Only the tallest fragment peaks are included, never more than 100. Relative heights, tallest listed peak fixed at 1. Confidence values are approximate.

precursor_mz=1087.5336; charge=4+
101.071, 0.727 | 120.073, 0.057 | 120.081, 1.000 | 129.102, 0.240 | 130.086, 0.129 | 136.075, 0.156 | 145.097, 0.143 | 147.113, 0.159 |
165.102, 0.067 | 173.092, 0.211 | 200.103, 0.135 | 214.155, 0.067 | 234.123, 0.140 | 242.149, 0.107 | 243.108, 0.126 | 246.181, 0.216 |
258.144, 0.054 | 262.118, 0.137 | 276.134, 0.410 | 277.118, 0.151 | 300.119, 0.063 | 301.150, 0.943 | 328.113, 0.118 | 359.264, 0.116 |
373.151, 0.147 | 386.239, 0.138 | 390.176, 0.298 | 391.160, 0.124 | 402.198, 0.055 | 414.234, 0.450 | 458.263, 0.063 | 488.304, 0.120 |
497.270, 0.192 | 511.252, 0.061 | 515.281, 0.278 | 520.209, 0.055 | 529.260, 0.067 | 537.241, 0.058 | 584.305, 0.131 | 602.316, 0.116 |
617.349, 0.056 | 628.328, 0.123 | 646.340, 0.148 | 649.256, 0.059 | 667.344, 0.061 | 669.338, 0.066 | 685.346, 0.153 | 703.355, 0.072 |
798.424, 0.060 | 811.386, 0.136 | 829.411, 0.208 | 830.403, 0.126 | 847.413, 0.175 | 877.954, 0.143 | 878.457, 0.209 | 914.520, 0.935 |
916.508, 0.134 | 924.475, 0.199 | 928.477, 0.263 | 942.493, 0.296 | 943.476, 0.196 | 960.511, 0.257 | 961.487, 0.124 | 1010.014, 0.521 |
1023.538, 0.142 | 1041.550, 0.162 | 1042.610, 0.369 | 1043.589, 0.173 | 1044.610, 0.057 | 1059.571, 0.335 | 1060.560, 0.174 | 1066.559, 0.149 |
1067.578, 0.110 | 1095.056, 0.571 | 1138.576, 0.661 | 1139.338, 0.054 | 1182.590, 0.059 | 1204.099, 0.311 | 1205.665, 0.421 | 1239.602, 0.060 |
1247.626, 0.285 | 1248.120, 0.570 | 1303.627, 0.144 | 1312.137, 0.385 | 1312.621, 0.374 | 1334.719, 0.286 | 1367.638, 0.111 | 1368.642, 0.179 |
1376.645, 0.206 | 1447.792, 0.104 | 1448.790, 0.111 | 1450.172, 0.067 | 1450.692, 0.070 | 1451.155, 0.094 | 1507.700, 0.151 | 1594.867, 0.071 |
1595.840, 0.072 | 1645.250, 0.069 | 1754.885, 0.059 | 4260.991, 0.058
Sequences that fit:
1) TAQITSTGSLVFQNFEESMSGIYTC[+57.0215]FLEYKPTVEEIVK (prob. 99%)
Modified residues: carbamidomethylation on C25
Chemical formula: C195H300N44O64S2
Explained intensity: 80%
Protein match: Zona pellucida-binding protein 1 (ZPBP, Q9BS86)
Organism: Homo sapiens
Measured neutral mass: 4346.105 Da
Residues whose order the peaks leave open: T1-A2, G8-S9, F12-N14, L27-E28, P31-V33
Marked peaks:
147.113: y1
246.181: y2
359.264: y3
488.304: y4
617.349: y5
914.520: y8
1042.610: y9
1205.665: y10
1447.792: y12
1594.867: y13
1754.885: y14
877.954: y14++
928.477: y15++
1010.014: y16++
1066.559: y17++
1095.056: y18++
1138.576: y19++
1204.099: y20++
1247.626: y21++
1312.137: y22++
1376.645: y23++
1450.172: y24++
173.092: b2
301.150: b3
414.234: b4
515.281: b5
602.316: b6
703.355: b7
847.413: b9
960.511: b10
1059.571: b11
129.102: y1-H2O
130.086: y1-NH3
1303.627: y22-NH3++
1367.638: y23-H2O++
497.270: b5-H2O
584.305: b6-H2O
685.346: b7-H2O
829.411: b9-H2O
942.493: b10-H2O
943.476: b10-NH3
1041.550: b11-H2O
145.097: a2
386.239: a4
200.103: AQ internal
214.155: QI-CO internal
234.123: NF-CO internal
242.149: QI internal
243.108: QN internal
258.144: GSL internal
262.118: NF internal
276.134: FQ internal
277.118: FE internal
373.151: NFE-H2O internal
390.176: FQN internal
391.160: NFE internal
537.241: FQNF internal
101.071: immonium Q
120.081: immonium F
136.075: immonium Y
878.457: y14++ iso1
1248.120: y21++ iso1
1448.790: y12 iso1

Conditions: The sample was obtained from Homo sapiens. Recorded for this sample: material: ejaculated spermatozoa. The protease used was trypsin. Fragment ions were generated by HCD.